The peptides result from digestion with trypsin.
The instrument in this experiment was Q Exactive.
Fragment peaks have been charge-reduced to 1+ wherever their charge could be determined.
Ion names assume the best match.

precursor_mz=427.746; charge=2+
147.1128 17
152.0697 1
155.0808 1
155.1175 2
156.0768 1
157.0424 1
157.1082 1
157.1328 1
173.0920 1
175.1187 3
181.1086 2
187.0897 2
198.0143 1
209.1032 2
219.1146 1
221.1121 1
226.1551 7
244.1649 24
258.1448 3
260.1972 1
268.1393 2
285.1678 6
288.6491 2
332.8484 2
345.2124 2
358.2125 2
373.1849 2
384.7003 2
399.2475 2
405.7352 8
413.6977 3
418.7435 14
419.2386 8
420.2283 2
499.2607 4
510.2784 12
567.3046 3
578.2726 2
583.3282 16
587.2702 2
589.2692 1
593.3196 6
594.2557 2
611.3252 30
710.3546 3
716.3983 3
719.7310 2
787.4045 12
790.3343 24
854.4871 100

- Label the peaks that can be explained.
  y1	147.1128
y2	244.1649
y3	345.2124
b2	285.1678
b4	510.2784
b5	611.3252
y2-H2O	226.1551
b2-NH3	268.1393
b5-H2O	593.3196
a5	583.3282
precursor-H2O²⁺	418.7435
precursor	854.4871

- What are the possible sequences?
  RQPQTPK
Match probability: 0.95

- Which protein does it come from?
  Proliferation marker protein Ki-67 (MKI67, P46013), residues 2422 to 2428.